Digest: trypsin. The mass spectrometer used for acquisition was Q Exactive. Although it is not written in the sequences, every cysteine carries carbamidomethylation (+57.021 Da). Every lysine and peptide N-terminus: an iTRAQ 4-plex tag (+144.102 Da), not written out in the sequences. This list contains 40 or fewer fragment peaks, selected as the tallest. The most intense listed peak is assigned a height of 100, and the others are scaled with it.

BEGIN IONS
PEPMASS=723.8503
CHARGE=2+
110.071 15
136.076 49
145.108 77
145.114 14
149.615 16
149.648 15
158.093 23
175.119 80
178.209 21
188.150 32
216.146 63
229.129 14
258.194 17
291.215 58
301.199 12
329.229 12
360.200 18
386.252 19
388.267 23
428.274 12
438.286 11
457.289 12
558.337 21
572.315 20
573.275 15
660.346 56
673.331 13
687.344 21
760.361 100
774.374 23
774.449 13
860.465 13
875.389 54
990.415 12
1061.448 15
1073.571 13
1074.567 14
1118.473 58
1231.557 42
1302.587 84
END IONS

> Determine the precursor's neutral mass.
1445.686 Da; that is (m/z − 1.00728) times 2.

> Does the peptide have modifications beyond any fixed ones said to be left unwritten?
Modifications to report: none.

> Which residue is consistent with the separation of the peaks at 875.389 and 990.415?
Measured gap 115.026 versus residue mass 115.027: a match to aspartate (D).

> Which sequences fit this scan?
ALGADDSYYTAR
Estimated confidence: high

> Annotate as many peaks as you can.
136.076 → Y immonium
145.108 → intact tag
158.093 → y1-NH3+
175.119 → y1+
188.150 → a1+
216.146 → b1+
229.129 → y2-NH3+
329.229 → b2+
386.252 → b3+
457.289 → b4+
572.315 → b5+
673.331 → y5+
687.344 → b6+
760.361 → y6+
774.374 → b7+
875.389 → y7+
990.415 → y8+
1061.448 → y9+
1118.473 → y10+
1231.557 → y11+

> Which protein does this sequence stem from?
Tyrosine-protein kinase ZAP-70 (Zap70, P43404), residues 484 to 495.